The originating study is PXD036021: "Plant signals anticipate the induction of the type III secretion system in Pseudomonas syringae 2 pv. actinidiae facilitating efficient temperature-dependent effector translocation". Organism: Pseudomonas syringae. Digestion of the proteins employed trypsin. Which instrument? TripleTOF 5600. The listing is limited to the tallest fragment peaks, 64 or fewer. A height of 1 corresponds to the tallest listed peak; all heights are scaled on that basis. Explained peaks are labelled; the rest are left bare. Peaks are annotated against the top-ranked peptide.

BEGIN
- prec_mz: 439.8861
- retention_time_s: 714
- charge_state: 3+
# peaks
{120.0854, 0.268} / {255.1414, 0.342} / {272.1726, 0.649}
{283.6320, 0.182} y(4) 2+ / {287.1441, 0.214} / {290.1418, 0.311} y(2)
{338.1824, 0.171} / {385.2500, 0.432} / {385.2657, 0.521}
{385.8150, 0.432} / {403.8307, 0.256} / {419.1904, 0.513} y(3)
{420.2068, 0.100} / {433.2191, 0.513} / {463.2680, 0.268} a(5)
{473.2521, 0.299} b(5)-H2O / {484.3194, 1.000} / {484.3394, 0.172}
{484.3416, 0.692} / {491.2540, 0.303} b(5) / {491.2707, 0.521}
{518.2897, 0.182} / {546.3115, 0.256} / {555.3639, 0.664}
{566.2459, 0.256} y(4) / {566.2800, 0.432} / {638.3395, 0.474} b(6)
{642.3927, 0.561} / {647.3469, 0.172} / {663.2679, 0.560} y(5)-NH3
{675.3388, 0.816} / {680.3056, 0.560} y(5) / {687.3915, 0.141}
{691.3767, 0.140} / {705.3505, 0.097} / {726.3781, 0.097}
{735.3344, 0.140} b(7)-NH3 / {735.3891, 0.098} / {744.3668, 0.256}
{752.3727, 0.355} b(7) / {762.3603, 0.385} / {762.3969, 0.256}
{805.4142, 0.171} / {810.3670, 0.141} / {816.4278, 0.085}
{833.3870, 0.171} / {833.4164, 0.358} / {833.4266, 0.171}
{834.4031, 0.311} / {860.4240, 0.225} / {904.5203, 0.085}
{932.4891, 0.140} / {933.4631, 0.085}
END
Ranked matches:
1. KFGSAFNFEDR: 0.98
Formula: C60H84N16O18
Share of listed intensity explained: 25%
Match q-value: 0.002
Neutral mass: 1316.636 Da
Order not fixed by the main ion series: K1-A5, D10-R11